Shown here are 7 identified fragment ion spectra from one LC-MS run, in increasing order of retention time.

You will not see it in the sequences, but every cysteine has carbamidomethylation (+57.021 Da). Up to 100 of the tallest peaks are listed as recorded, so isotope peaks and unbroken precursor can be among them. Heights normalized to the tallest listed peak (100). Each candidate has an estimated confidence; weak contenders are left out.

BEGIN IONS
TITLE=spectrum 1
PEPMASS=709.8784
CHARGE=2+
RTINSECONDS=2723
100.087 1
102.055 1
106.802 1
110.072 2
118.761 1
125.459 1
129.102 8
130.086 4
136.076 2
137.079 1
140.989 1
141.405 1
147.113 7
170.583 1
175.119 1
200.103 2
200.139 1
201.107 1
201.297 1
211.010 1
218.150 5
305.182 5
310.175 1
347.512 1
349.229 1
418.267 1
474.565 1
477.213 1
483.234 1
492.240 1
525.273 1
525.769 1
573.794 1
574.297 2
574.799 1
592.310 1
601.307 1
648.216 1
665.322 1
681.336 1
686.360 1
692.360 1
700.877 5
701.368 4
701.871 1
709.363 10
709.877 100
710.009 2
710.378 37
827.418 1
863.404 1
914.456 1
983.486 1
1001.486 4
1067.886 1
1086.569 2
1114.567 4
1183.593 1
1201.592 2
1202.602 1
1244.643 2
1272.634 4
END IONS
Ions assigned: 147.113 y1 | 218.150 y2 | 305.182 y3 | 418.267 y4 | 483.234 y9^2 | 827.418 b7 | 914.456 b8 | 1001.486 b9 | 1114.567 b10 | 1201.592 b11 | 601.307 b11^2 | 1272.634 b12 | 129.102 y1-H2O | 130.086 y1-NH3 | 200.139 y2-H2O | 983.486 b9-H2O | 492.240 b9-H2O^2 | 1183.593 b11-H2O | 592.310 b11-H2O^2 | 1244.643 a12 | 700.877 parent-H2O^2 | 701.368 parent-NH3^2 | 709.877 parent^2 | 102.055 Imm-E | 701.871 parent-NH3^2+i | 710.378 parent^2+i | 1202.602 b11+i
Candidate: LAIRDEESSLSAK
Chance of being right: 0.99
Observed mass: 1417.742 Da

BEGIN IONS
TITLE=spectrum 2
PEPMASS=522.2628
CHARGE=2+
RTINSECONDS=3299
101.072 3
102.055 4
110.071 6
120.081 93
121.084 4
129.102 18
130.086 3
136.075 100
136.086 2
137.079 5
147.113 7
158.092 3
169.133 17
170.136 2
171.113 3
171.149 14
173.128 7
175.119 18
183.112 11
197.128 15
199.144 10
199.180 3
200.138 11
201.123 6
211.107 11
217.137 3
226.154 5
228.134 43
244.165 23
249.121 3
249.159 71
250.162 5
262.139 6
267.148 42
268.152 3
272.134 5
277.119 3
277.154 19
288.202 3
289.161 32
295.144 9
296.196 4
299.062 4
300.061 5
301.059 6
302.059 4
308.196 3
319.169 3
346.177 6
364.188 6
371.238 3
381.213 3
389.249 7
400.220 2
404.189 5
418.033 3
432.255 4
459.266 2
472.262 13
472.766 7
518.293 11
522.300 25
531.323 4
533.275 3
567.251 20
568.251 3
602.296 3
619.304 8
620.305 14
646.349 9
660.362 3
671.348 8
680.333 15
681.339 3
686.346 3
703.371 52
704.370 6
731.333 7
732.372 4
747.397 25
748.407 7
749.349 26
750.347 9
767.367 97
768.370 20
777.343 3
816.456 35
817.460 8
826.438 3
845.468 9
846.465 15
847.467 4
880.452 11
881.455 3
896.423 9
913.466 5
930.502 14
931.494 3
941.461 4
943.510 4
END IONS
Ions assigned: 175.119 y1 | 289.161 y2 | 404.189 y3 | 567.251 y4 | 680.333 y5 | 767.367 y6 | 880.452 y7 | 277.154 b2 | 364.188 b3 | 158.092 y1-NH3 | 272.134 y2-NH3 | 749.349 y6-H2O | 346.177 b3-H2O | 249.159 a2 | 136.075 Imm-Y | 137.079 Imm-Y+i | 250.162 a2+i | 568.251 y4+i | 681.339 y5+i | 750.347 y6-H2O+i | 768.370 y6+i | 881.455 y7+i
Candidate: YLSLYDNR
Chance of being right: 0.99
Observed mass: 1042.511 Da
Probable second peptide in the scan: VPVSEVLSGR, 2+, precursor 521.80. Ions: 197.128 b2 | 296.196 b3 | 319.169 y3 | 432.255 y4 | 531.323 y5 | 660.362 y6 | 747.397 y7 | 846.465 y8

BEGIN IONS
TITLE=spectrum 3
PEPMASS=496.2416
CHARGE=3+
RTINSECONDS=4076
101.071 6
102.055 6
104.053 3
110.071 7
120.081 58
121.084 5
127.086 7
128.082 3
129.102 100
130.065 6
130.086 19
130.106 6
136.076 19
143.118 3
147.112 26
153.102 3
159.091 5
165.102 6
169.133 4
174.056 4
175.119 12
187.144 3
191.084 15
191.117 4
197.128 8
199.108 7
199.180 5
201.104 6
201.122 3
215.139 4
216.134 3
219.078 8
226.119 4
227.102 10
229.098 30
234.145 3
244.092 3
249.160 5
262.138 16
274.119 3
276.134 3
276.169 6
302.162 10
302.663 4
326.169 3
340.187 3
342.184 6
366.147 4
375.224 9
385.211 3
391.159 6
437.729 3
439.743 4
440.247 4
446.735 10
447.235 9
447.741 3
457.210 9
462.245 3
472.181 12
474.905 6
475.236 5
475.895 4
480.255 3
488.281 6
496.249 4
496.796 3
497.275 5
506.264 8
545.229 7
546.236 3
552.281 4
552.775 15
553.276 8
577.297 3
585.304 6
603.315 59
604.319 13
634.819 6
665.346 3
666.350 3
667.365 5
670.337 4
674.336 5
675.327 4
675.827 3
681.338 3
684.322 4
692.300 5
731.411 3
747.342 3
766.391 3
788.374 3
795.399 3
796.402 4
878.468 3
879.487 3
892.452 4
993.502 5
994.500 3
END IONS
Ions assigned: 147.112 y1 | 262.138 y2 | 375.224 y3 | 506.264 y4 | 603.315 y5 | 302.162 y5^2 | 731.411 y6 | 439.743 y7^2 | 993.502 y8 | 634.819 y10^2 | 670.337 y11^2 | 219.078 b2 | 366.147 b3 | 129.102 y1-H2O | 130.086 y1-NH3 | 585.304 y5-H2O | 552.281 y9-H2O^2 | 552.775 y9-NH3^2 | 692.300 b6-CH4SO | 191.084 a2 | 474.905 parent-CH4SO^3 | 342.184 int(PMI) | 391.159 int(FQD) | 457.210 int(PMID) | 101.071 Imm-Q | 104.053 Imm-M | 120.081 Imm-F | 121.084 Imm-F+i | 130.106 y1-H2O+i | 302.663 y5^2+i | 440.247 y7^2+i | 475.236 parent-CH4SO^3+i | 553.276 y9-NH3^2+i | 604.319 y5+i | 994.500 y8+i
Candidate: M[+15.9949]AFQDFKPMIDK
Chance of being right: 0.99
Observed mass: 1485.703 Da

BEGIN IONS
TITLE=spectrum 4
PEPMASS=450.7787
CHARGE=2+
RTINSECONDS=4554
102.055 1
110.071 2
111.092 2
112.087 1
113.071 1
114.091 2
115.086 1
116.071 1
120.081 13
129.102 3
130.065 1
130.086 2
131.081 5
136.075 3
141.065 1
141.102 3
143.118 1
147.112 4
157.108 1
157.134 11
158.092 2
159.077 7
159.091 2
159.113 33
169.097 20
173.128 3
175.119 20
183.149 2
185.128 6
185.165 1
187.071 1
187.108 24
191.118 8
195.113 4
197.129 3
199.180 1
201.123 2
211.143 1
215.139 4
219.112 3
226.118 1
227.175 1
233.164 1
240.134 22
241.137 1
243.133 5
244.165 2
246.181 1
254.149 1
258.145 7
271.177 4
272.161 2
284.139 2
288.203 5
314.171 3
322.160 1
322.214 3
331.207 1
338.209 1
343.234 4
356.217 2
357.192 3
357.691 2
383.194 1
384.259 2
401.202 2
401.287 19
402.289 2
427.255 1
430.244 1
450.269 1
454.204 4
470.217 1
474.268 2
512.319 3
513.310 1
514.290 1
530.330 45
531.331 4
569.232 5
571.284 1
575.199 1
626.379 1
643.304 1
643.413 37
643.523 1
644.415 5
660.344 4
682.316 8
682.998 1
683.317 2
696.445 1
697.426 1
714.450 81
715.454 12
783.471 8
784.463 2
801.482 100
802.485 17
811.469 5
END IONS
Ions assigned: 175.119 y1 | 288.203 y2 | 401.287 y3 | 530.330 y4 | 643.413 y5 | 322.214 y5^2 | 714.450 y6 | 801.482 y7 | 187.108 b2 | 258.145 b3 | 157.108 y1-H2O | 158.092 y1-NH3 | 271.177 y2-NH3 | 384.259 y3-NH3 | 512.319 y4-H2O | 696.445 y6-H2O | 697.426 y6-NH3 | 783.471 y7-H2O | 784.463 y7-NH3 | 169.097 b2-H2O | 240.134 b3-H2O | 159.113 a2 | 131.081 int(SA-CO) | 141.065 int(SA-H2O) | 157.134 int(AL-CO) | 159.077 int(SA) | 185.128 int(AL) | 199.180 int(LL-CO) | 215.139 int(LE-CO) | 227.175 int(LL) | 243.133 int(LE) | 254.149 int(SAL-H2O) | 272.161 int(SAL) | 314.171 int(ALE) | 338.209 int(LEL-H2O) | 356.217 int(LEL) | 401.202 int(SALE) | 427.255 int(ALEL) | 102.055 Imm-E | 112.087 Imm-R-NH3 | 241.137 b3-H2O+i | 402.289 y3+i | 531.331 y4+i | 644.415 y5+i | 715.454 y6+i | 802.485 y7+i
Candidate: VSALELLR
Chance of being right: 0.99
Observed mass: 899.543 Da

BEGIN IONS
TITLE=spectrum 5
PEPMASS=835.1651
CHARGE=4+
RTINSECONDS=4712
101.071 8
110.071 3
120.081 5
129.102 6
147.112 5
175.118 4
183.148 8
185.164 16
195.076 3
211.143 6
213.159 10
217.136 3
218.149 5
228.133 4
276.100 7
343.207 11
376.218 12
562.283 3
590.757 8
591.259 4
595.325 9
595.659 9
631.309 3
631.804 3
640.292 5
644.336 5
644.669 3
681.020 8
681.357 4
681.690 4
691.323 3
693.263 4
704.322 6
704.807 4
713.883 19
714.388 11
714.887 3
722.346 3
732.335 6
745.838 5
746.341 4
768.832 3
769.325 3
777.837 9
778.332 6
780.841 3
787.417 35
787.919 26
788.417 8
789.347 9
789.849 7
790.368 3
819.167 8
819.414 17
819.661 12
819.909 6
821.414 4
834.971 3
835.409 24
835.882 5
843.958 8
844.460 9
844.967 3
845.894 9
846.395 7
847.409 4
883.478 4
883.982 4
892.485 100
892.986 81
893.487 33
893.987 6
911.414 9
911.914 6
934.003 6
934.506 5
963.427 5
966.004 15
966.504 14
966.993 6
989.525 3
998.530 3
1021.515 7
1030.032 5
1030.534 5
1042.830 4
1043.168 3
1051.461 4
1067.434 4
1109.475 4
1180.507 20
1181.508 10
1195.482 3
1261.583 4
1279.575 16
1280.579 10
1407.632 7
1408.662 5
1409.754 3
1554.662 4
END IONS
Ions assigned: 147.112 y1 | 218.149 y2 | 376.218 y4 | 562.283 y6 | 691.323 y7 | 847.409 y9 | 713.883 y15^2 | 787.417 y16^2 | 843.958 y17^2 | 892.485 y18^2 | 595.325 y18^3 | 966.004 y19^2 | 644.336 y19^3 | 1030.032 y20^2 | 213.159 b2 | 722.346 b6 | 821.414 b7 | 1051.461 b9 | 1180.507 b10 | 590.757 b10^2 | 1279.575 b11 | 640.292 b11^2 | 1407.632 b12 | 704.322 b12^2 | 1554.662 b13 | 777.837 b13^2 | 129.102 y1-H2O | 883.478 y18-H2O^2 | 934.003 y19-CH4SO^2 | 1021.515 y20-NH3^2 | 768.832 b13-H2O^2 | 185.164 a2 | 819.167 parent-CH4SO^4 | 183.148 int(PL-CO) | 211.143 int(PL) | 228.133 int(VQ) | 276.100 int(QM[+15.9949]) | 101.071 Imm-Q | 110.071 Imm-H | 120.081 Imm-F | 591.259 b10^2+i | 595.659 y18^3+i | 644.669 y19^3+i | 714.388 y15^2+i | 714.887 y15^2+2i | 778.332 b13^2+i | 787.919 y16^2+i | 788.417 y16^2+2i | 819.414 parent-CH4SO^4+i | 819.661 parent-CH4SO^4+2i | 819.909 parent-CH4SO^4+3i | 844.460 y17^2+i | 844.967 y17^2+2i | 883.982 y18-H2O^2+i | 892.986 y18^2+i | 893.487 y18^2+2i | 893.987 y18^2+3i | 934.506 y19-CH4SO^2+i | 966.504 y19^2+i | 1030.534 y20^2+i | 1181.508 b10+i | 1280.579 b11+i
Candidate: IVEENHVDDEVQM[+15.9949]PLFGGRPVIGVEADGTAK
Chance of being right: 0.99
Observed mass: 3336.631 Da

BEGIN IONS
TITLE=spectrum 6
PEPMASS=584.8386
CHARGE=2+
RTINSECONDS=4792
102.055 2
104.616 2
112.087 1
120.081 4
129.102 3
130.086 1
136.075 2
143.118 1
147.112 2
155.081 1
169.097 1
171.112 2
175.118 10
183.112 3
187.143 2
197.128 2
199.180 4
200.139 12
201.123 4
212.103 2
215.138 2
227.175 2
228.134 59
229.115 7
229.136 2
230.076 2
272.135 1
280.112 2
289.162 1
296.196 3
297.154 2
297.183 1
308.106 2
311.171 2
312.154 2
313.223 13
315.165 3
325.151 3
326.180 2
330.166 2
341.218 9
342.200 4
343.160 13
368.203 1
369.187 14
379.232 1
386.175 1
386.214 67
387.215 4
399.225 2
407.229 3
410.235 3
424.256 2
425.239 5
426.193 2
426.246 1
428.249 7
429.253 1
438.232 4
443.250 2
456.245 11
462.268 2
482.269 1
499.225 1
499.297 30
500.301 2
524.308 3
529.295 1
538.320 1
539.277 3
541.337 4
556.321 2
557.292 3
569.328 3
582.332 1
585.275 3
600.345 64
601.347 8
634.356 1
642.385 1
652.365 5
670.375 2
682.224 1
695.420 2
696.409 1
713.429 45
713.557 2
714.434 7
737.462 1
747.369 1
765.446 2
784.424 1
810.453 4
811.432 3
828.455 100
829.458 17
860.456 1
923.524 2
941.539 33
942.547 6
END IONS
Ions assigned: 175.118 y1 | 289.162 y2 | 386.214 y3 | 499.297 y4 | 600.345 y5 | 713.429 y6 | 828.455 y7 | 941.539 y8 | 556.321 y10^2 | 228.134 b3 | 341.218 b4 | 456.245 b5 | 569.328 b6 | 670.375 b7 | 272.135 y2-NH3 | 368.203 y3-H2O | 369.187 y3-NH3 | 482.269 y4-NH3 | 582.332 y5-H2O | 695.420 y6-H2O | 696.409 y6-NH3 | 811.432 y7-NH3 | 923.524 y8-H2O | 462.268 y8-H2O^2 | 438.232 b5-H2O | 652.365 b7-H2O | 765.446 b8-H2O | 200.139 a3 | 313.223 a4 | 428.249 a5 | 541.337 a6 | 143.118 int(GI-CO) | 171.112 int(GI) | 187.143 int(LT-CO) | 197.128 int(LT-H2O) | 199.180 int(II-CO) | 201.123 int(ID-CO) | 212.103 int(PN) | 215.138 int(LT) | 227.175 int(II) | 229.115 int(ID) | 312.154 int(DLT-H2O) | 330.166 int(DLT) | 342.200 int(IID) | 399.225 int(GIID) | 443.250 int(IDLT) | 112.087 Imm-R-NH3 | 229.136 b3+i | 387.215 y3+i | 429.253 a5+i | 500.301 y4+i | 601.347 y5+i | 714.434 y6+i | 829.458 y7+i | 942.547 y8+i
Candidate: GGIIDLTIPNR
Chance of being right: 0.99
Observed mass: 1167.663 Da

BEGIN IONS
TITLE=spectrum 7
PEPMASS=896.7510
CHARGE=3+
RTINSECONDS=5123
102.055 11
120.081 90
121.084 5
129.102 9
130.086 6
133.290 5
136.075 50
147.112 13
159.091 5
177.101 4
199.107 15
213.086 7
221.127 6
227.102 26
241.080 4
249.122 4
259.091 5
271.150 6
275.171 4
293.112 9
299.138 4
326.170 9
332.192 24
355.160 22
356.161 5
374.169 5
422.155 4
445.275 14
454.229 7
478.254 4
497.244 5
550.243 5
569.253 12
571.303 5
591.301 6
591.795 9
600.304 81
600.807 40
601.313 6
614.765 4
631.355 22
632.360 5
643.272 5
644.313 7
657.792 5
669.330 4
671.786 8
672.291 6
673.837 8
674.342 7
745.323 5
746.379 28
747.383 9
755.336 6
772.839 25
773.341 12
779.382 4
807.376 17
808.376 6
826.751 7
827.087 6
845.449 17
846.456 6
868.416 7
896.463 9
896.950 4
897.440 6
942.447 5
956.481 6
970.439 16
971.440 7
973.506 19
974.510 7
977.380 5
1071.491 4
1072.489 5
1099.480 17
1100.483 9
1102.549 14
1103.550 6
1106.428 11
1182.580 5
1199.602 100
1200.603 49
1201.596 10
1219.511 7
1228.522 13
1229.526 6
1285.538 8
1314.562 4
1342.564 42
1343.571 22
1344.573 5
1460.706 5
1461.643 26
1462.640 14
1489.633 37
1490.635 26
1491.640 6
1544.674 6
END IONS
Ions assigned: 147.112 y1 | 275.171 y2 | 332.192 y3 | 445.275 y4 | 631.355 y5 | 746.379 y6 | 845.449 y7 | 973.506 y8 | 1102.549 y9 | 1199.602 y10 | 600.304 y10^2 | 673.837 y11^2 | 1460.706 y13 | 271.150 b3 | 497.244 b5 | 644.313 b6 | 807.376 b7 | 970.439 b8 | 1099.480 b9 | 550.243 b9^2 | 1228.522 b10 | 614.765 b10^2 | 1285.538 b11 | 643.272 b11^2 | 1342.564 b12 | 671.786 b12^2 | 1489.633 b13 | 745.323 b13^2 | 129.102 y1-H2O | 130.086 y1-NH3 | 956.481 y8-NH3 | 478.254 y8-H2O^2 | 1182.580 y10-NH3 | 591.301 y10-H2O^2 | 591.795 y10-NH3^2 | 779.382 a7 | 942.447 a8 | 1071.491 a9 | 1314.562 a12 | 1461.643 a13 | 199.107 int(PE-CO) | 227.102 int(PE) | 241.080 int(EE-H2O) | 259.091 int(EE) | 293.112 int(YE) | 355.160 int(PEQ) | 356.161 int(PEF-H2O) | 374.169 int(PEF) | 422.155 int(YEE) | 454.229 int(PEQV) | 569.253 int(PEQVD) | 755.336 int(PEQVDW) | 102.055 Imm-E | 120.081 Imm-F | 136.075 Imm-Y | 159.091 Imm-W | 121.084 Imm-F+i | 600.807 y10^2+i | 601.313 y10^2+2i | 632.360 y5+i | 672.291 b12^2+i | 674.342 y11^2+i | 747.383 y6+i | 808.376 b7+i | 846.456 y7+i | 971.440 b8+i | 974.510 y8+i | 1100.483 b9+i | 1103.550 y9+i | 1200.603 y10+i | 1229.526 b10+i | 1343.571 b12+i | 1344.573 b12+2i | 1462.640 a13+i | 1490.635 b13+i | 1491.640 b13+2i
Candidate: GGRPEFYYEEGGFPEQVDWLGQK
Chance of being right: 0.99
Observed mass: 2687.231 Da

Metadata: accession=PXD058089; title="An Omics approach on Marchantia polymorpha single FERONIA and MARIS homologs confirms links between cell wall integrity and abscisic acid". The biological source of the sample is Marchantia polymorpha. Thalli with rhizoids ground, urea/DTT extraction, chloroform-methanol precipitation, trypsin digest; pooled library SCX StageTip fractionation; EASY-nLC 1200 C18 nanoLC, Q Exactive Plus, data-dependent Top15 HCD. Sample conditions: run type: fraction series; material: thallus with rhizoids; pooled conditions: Tak-1, Tak-2, Mpfer-1, Mpmri-1; extract: strong cation exchange fractionation; fraction: SCX fraction 8. Digestion protease: trypsin. The instrument in this experiment was Q Exactive Plus; ions were fragmented by HCD.